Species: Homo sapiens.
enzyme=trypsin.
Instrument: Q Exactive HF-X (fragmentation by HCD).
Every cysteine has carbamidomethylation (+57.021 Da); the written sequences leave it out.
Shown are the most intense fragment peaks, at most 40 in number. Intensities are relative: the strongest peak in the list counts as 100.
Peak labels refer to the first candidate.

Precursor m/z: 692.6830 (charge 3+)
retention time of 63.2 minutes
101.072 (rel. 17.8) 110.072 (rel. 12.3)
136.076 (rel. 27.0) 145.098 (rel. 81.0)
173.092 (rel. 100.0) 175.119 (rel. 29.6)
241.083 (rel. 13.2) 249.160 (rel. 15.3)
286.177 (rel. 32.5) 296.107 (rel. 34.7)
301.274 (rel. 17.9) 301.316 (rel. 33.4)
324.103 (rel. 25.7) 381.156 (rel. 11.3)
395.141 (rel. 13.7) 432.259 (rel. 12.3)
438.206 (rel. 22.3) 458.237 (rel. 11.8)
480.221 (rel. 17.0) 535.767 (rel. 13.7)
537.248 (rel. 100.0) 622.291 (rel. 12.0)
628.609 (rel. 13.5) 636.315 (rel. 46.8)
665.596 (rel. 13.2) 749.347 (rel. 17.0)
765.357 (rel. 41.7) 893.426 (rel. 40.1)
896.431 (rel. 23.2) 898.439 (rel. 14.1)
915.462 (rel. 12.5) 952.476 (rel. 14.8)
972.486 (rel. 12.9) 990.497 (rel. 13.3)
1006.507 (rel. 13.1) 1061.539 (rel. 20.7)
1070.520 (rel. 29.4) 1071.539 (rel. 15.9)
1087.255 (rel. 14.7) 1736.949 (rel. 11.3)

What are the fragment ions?
175.12 -> y1; 480.22 -> y4; 537.25 -> y5; 636.32 -> y6; 765.36 -> y7; 893.43 -> y8; 1006.51 -> y9; 952.48 -> y16 2+; 173.09 -> b2; 286.18 -> b3; 1070.52 -> b9; 535.77 -> b9 2+; 438.21 -> y8-H2O 2+; 749.35 -> y13-NH3 2+; 145.10 -> a2; 381.16 -> internal HNE; 101.07 -> imm Q; 110.07 -> imm H; 136.08 -> imm Y

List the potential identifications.
TALYLQHNEIQEVGSSMR
Assignment confidence: 99%

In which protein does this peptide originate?
Fibromodulin (FMOD, Q06828), residues 203 to 220.

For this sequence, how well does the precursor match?
Calculated m/z 692.6775 implies an error of +8.0 ppm.

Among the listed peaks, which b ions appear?
b2, b3 and b9.